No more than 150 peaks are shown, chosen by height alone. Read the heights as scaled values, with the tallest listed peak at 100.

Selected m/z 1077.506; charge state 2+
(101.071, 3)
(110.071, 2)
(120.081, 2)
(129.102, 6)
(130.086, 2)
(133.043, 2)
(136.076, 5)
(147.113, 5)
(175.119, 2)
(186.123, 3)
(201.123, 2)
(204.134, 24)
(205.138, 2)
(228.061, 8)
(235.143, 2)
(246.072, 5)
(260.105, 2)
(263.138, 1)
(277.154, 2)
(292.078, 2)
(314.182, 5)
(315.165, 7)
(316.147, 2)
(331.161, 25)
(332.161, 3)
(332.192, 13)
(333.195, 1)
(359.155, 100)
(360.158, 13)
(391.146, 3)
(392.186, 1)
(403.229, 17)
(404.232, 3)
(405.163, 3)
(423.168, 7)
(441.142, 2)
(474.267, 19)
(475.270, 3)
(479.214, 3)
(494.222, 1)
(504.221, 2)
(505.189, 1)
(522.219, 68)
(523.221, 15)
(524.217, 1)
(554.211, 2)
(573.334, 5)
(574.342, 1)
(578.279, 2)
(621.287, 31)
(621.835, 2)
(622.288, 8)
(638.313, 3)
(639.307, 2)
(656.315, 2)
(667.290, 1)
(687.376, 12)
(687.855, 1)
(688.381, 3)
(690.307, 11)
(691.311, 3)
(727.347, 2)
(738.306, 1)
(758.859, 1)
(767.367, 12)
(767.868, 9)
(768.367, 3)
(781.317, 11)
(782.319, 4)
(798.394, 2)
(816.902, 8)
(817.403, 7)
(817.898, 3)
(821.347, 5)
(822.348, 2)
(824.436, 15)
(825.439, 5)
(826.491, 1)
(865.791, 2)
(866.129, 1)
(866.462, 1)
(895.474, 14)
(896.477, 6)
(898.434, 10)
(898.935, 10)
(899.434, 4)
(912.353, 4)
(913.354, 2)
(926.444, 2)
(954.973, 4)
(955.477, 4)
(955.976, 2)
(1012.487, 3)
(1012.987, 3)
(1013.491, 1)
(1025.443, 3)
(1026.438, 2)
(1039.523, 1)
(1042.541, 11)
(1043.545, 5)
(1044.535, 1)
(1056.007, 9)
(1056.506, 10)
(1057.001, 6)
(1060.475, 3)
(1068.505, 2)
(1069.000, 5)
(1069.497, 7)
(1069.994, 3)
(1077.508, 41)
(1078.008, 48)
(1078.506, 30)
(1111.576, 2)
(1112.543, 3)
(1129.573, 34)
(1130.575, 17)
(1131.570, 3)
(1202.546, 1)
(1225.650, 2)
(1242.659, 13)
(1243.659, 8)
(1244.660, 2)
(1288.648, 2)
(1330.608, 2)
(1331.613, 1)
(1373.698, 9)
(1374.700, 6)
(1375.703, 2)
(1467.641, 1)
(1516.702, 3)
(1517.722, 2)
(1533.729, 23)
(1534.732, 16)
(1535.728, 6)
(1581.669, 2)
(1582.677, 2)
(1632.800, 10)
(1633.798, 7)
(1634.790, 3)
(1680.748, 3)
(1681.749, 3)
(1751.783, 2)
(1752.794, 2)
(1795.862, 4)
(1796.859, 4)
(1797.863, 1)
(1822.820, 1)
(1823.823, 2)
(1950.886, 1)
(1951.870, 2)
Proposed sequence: [Carbamyl]-SDIYVC[Carbamidomethyl]MISFAHNVAAQGK
Confidence: 99%
Calculated monoisotopic mass: 2153.0034 Da
Source protein: Rab GDP dissociation inhibitor beta (GDI2, P50395)
Observed mass: 2152.997 Da
Explained peaks:
mz,ion
101.07,immonium Q
110.07,immonium H
120.08,immonium F
129.10,y1-H2O
130.09,y1-NH3
133.04,immonium C(cam)
136.08,immonium Y
147.11,y1
186.12,y2-H2O
201.12,int IS
204.13,y2
205.14,y2 iso1
228.06,b2-H2O
235.14,int YV-CO
246.07,b2
260.11,int VC[Carbamidomethyl]
263.14,int YV
277.15,int IY
292.08,int C[Carbamidomethyl]M
314.18,y3-H2O
315.17,y3-NH3
331.16,a3
332.16,int MIS
332.19,y3
333.20,y3 iso1
359.16,b3
360.16,b3 iso1
391.15,int VC[Carbamidomethyl]M
403.23,y4
404.23,y4 iso1
405.16,int C[Carbamidomethyl]MI
423.17,int YVC[Carbamidomethyl]
474.27,y5
475.27,y5 iso1
494.22,a4
522.22,b4
523.22,b4 iso1
554.21,int YVC[Carbamidomethyl]M
573.33,y6
574.34,y6 iso1
621.29,b5
621.84,y12²⁺
622.29,b5 iso1
687.38,y7
688.38,y7 iso1
758.86,y14-NH3²⁺
767.37,y14²⁺
767.87,y14²⁺ iso1
768.37,y14²⁺ iso2
781.32,b6
782.32,b6 iso1
816.90,y15²⁺
817.40,y15²⁺ iso1
817.90,y15²⁺ iso2
824.44,y8
825.44,y8 iso1
895.47,y9
896.48,y9 iso1
898.43,y16²⁺
898.94,y16²⁺ iso1
899.43,y16²⁺ iso2
912.35,b7
913.35,b7 iso1
954.97,y17²⁺
955.48,y17²⁺ iso1
955.98,y17²⁺ iso2
1012.49,y18²⁺
1012.99,y18²⁺ iso1
1013.49,y18²⁺ iso2
1025.44,b8
1026.44,b8 iso1
1042.54,y10
1043.55,y10 iso1
1068.51,precursor-H2O²⁺
1069.00,precursor-NH3²⁺
1069.50,precursor-NH3²⁺ iso1
1069.99,precursor-NH3²⁺ iso2
1077.51,precursor²⁺
1078.01,precursor²⁺ iso1
1078.51,precursor²⁺ iso2
1112.54,y11-NH3
1129.57,y11
1130.58,y11 iso1
1131.57,y11 iso2
1242.66,y12
1243.66,y12 iso1
1244.66,y12 iso2
1373.70,y13
1374.70,y13 iso1
1375.70,y13 iso2
1467.64,b12
1516.70,y14-NH3
1533.73,y14
1534.73,y14 iso1
1535.73,y14 iso2
1581.67,b13
1582.68,b13 iso1
1632.80,y15
1633.80,y15 iso1
1634.79,y15 iso2
1680.75,b14
1681.75,b14 iso1
1751.78,b15
1752.79,b15 iso1
1795.86,y16
1796.86,y16 iso1
1797.86,y16 iso2
1822.82,b16
1823.82,b16 iso1
1950.89,b17

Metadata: Species sampled: Homo sapiens. The sample: material: cell line; strain: 59M. Protease: trypsin. Peptides were fragmented with HCD.